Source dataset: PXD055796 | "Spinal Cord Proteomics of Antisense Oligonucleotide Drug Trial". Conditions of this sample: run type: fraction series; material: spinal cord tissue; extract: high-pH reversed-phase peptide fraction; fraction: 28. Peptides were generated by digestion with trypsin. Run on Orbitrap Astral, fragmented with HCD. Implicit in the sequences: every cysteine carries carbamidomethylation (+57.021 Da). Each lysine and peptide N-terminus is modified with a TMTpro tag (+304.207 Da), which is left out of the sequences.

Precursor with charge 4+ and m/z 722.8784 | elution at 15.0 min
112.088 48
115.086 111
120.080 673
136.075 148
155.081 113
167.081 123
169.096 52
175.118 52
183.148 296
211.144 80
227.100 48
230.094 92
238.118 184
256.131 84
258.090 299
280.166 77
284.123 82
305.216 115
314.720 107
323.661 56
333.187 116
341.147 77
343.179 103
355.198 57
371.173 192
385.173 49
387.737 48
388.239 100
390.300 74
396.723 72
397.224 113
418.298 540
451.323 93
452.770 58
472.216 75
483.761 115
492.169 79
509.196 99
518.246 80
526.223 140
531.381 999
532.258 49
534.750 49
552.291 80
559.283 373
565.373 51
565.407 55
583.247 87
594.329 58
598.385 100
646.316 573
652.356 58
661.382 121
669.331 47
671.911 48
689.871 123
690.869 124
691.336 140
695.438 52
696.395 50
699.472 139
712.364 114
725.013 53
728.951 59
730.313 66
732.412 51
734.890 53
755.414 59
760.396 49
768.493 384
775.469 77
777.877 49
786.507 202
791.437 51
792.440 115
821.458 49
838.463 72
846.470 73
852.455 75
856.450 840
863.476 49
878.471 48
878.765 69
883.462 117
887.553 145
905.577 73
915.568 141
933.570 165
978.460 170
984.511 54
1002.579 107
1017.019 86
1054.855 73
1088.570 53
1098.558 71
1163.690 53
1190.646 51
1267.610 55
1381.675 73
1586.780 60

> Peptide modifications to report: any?
No reportable modification.

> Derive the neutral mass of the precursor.
It is 2887.484 Da, since (m/z − 1.00728) × 4 gives that value.

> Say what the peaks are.
112.088 immonium R-NH3 | 120.080 immonium F | 155.081 int GP | 169.096 int PA | 175.118 y1 | 183.148 int LP-CO | 211.144 int LP | 230.094 int PC-CO | 238.118 int PAS-H2O | 256.131 int PAS | 258.090 int PC | 284.123 int PGE | 305.216 intact tag | 323.661 y6 2+ | 333.187 y3 | 341.147 int GPGE | 371.173 int PCI | 385.173 int SPEA | 390.300 a1 | 418.298 b1 | 483.761 y9-H2O 2+ | 518.246 int FPCI | 526.223 int PGENQ | 531.381 b2 | 559.283 y5 | 646.316 y6 | 691.336 y13 2+ | 699.472 b4 | 768.493 b5-H2O | 786.507 b5 | 856.450 y8 | 905.577 a6 | 915.568 b6-H2O | 933.570 b6 | 978.460 y18 2+ | 984.511 y9 | 1098.558 y10 | 1190.646 b8 | 1381.675 y13

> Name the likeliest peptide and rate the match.
LLPASFPCIFGPGENQPLSPEASR
Posterior probability: 99%

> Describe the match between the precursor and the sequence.
The calculated m/z is 722.8789, so the error is -0.6 ppm.

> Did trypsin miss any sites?
It has none.

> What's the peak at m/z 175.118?
m/z 175.118 is assigned as y1, that is, the last residue (R), charge 1+.